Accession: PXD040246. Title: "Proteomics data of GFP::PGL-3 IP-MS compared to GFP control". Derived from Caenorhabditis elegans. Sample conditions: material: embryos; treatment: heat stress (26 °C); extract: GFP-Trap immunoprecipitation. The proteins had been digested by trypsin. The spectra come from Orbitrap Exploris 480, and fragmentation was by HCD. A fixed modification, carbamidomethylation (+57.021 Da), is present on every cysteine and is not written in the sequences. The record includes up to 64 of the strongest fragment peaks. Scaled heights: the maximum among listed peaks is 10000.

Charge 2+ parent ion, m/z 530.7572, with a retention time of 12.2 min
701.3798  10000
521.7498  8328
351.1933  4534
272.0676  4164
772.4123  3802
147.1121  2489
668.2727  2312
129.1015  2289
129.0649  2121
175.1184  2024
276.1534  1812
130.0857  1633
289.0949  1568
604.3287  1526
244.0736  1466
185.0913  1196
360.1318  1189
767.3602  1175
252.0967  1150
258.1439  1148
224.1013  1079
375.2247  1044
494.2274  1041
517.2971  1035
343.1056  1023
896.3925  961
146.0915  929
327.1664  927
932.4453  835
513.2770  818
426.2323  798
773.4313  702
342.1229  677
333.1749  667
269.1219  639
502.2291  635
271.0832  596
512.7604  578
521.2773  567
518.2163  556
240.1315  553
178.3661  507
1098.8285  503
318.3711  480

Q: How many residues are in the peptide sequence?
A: Residue count: 10.

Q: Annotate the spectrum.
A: 147.11 [y1] | 276.15 [y2] | 375.22 [y3] | 517.30 [y5] | 604.33 [y6] | 701.38 [y7] | 351.19 [y7^2] | 772.41 [y8] | 932.45 [y9] | 289.09 [b2] | 360.13 [b3] | 129.10 [y1-18] | 130.09 [y1-17] | 258.14 [y2-18] | 271.08 [b2-18] | 272.07 [b2-17] | 342.12 [b3-18] | 343.11 [b3-17] | 668.27 [b7-18] | 896.39 [b9-18] | 521.75 [parent-18^2] | 185.09 [int PS] | 327.17 [int APSA] | 426.23 [int PSAAV]

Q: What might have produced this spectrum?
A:
1. QCAPSAAVEK (confident, 99%)